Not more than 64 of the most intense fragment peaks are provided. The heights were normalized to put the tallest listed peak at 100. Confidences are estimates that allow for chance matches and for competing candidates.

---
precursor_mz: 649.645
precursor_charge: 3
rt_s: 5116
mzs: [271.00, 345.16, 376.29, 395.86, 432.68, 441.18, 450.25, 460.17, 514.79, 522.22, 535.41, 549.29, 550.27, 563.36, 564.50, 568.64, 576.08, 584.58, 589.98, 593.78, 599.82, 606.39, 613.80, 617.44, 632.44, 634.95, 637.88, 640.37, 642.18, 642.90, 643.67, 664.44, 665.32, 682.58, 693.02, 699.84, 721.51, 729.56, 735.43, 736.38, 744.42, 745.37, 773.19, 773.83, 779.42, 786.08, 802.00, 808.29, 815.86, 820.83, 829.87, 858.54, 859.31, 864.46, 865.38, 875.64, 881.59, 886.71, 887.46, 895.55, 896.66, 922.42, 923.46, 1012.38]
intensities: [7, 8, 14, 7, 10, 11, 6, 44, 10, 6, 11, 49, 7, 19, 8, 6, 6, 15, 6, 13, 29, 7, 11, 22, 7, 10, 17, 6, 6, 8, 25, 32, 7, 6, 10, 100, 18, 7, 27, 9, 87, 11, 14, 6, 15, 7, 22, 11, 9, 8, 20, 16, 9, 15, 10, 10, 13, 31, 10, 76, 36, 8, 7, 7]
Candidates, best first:
  [TMT6plex]-DDFNSGFRDDFLGGR, probability 99%
Molecular formula: C82[13C]4H124N23[15N]O28; Calculated monoisotopic mass: 1945.9121 Da; Matched intensity: 45%; Bond coverage: 11 of 14; Precursor neutral mass: 1945.913 Da; Order not shown by the fragments: F3-N4, G6-F7, F11-L12
Annotated peaks: b(1) 345.16; b(2) 460.17; y(5) 549.29; y(5) isotope 550.27; y(11)^2 613.80; y(6) 664.44; y(6) isotope 665.32; b(10)^2 699.84; b(4) 721.51; y(13)^2 744.42; y(7) 779.42; y(14)^2 802.00; b(5) 808.29; b(12)^2 829.87; b(13)^2 858.54; b(14)^2 886.71; b(7) 1012.38

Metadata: Sample species: Homo sapiens. Peptides were generated by digestion with trypsin. Spectra were acquired by CID fragmentation; the instrument was Orbitrap Fusion Lumos. Fragment masses are of low resolution, good to about 0.5 m/z.